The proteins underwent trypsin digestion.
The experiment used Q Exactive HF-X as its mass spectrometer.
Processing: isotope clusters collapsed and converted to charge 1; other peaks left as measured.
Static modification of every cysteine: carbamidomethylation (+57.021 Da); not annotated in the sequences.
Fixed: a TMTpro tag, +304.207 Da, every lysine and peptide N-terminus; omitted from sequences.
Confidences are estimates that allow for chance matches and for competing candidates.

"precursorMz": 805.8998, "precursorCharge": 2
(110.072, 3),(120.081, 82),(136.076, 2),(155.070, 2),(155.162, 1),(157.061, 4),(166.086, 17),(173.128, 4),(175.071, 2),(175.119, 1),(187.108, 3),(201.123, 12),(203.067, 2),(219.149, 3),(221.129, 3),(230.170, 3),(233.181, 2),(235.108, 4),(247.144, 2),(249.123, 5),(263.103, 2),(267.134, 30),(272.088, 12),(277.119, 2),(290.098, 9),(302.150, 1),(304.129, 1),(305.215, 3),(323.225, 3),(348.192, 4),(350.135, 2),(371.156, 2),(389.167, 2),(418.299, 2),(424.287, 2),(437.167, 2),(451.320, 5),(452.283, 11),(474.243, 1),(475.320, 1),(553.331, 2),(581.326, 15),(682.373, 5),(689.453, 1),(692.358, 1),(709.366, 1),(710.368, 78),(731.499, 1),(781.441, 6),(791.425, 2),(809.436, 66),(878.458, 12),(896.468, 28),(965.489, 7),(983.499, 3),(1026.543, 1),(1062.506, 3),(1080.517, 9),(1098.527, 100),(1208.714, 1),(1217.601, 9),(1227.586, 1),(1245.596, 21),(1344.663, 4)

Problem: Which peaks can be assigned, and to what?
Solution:
166.086: y1
267.134: y2
452.283: b1
581.326: b2
710.368: b3
809.436: b4
896.468: b5
983.499: b6
1098.527: b7
1245.596: b8
1344.663: b9
249.123: y2-18
348.192: y3-18
692.358: b3-18
791.425: b4-18
878.458: b5-18
965.489: b6-18
1080.517: b7-18
1227.586: b8-18
424.287: a1
553.331: a2
682.373: a3
781.441: a4
1217.601: a8
157.061: int SS-18
173.128: int VT-28
175.071: int SS
187.108: int VS
201.123: int VT
203.067: int SD
219.149: int FV-28
235.108: int DF-28
247.144: int FV
263.103: int DF
272.088: int SSD-18
290.098: int SSD
350.135: int SDF
389.167: int VSSD
437.167: int SSDF
120.081: F immonium
305.215: tag ion

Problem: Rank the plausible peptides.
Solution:
  FEEVSSDFVTF, firm